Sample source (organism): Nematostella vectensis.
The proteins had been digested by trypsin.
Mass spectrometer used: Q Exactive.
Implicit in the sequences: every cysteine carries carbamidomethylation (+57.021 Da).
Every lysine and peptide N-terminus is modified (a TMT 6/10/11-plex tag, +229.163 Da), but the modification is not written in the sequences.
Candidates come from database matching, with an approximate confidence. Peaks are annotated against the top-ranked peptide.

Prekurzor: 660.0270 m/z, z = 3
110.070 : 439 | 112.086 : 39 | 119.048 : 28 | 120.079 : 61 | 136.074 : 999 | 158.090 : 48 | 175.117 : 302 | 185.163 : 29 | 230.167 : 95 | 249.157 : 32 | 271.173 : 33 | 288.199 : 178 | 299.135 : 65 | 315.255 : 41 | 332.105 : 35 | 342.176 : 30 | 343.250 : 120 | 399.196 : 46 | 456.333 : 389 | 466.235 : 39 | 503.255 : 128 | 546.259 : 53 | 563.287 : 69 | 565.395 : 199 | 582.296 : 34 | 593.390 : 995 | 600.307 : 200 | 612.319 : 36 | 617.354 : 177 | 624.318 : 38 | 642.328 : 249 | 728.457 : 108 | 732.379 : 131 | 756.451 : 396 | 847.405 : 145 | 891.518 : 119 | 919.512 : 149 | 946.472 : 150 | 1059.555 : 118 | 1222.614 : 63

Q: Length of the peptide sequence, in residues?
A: Number of residues: 14.

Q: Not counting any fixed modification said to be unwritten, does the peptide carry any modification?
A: No, none.

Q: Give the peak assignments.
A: {"y1": 175.117, "y2": 288.199, "y5": 617.354, "y6": 732.379, "y7": 847.405, "y8": 946.472, "y9": 1059.555, "y10": 1222.614, "b1": 343.250, "b2": 456.333, "b3": 593.390, "b4": 756.451, "b5": 919.512, "y1-NH3": 158.090, "y2-NH3": 271.173, "a1": 315.255, "a3": 565.395, "a4": 728.457, "a5": 891.518, "int. DDT": 332.105, "immonium H": 110.070, "immonium R-NH3": 112.086, "immonium Y": 136.074, "intact tag": 230.167}

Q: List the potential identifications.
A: ILHYYLVDDTVEIR
Assignment confidence: very strong

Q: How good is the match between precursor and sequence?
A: Calculated m/z: 660.0331; error: -9.2 ppm.

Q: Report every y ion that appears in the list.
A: y1, y2, y5, y6, y7, y8, y9 and y10.